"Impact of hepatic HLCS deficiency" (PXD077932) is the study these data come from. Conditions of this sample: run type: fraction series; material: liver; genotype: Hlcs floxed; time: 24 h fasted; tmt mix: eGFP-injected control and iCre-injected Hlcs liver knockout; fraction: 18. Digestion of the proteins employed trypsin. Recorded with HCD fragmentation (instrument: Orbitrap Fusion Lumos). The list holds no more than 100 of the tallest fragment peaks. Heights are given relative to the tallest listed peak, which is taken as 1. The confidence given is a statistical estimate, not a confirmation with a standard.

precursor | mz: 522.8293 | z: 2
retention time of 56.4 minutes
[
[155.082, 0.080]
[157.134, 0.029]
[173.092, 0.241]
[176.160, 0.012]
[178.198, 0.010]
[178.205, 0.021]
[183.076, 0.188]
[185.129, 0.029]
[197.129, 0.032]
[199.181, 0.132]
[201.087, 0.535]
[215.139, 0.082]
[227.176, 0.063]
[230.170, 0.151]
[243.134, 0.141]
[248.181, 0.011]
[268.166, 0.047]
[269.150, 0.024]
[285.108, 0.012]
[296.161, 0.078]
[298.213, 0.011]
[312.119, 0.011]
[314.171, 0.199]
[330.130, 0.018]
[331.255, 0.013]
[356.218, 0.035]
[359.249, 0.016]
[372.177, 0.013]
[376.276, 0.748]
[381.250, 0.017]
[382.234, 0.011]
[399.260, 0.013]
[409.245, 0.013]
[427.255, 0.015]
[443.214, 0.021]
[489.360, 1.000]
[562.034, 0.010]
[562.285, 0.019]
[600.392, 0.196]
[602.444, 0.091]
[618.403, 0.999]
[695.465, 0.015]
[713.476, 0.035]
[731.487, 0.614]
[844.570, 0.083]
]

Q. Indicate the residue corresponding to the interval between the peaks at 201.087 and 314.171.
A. The separation is 113.084, consistent with leucine or isoleucine (L/I) at residue mass 113.084.

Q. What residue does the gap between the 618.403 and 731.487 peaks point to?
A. Taking the difference yields 113.084, in agreement with leucine or isoleucine (L/I), residue mass 113.084.

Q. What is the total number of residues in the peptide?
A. Residue count: 7.

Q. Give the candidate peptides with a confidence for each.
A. EALLELK(tmt) (confidence 98%)

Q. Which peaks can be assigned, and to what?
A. 376.28 (y1), 489.36 (y2), 618.40 (y3), 731.49 (y4), 844.57 (y5), 201.09 (b2), 314.17 (b3), 427.26 (b4), 359.25 (y1-17), 600.39 (y3-18), 713.48 (y4-18), 183.08 (b2-18), 296.16 (b3-18), 409.25 (b4-18), 173.09 (a2), 399.26 (a4), 157.13 (int. AL-28), 185.13 (int. AL), 199.18 (int. LL-28), 215.14 (int. LE-28), 227.18 (int. LL), 243.13 (int. LE), 298.21 (int. ALL), 356.22 (int. LLE), 230.17 (whole tag)

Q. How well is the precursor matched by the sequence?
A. The m/z calculates to 522.8288, so the error is +1.0 ppm.

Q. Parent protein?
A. L-gulonolactone oxidase (Gulo, P58710), residues 318 to 324; it is shared, with other genes numbering 6.

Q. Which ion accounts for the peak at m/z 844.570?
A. The peak at m/z 844.570 is the ion y5, which here means the last 5 residues (LLELK), charge 1+.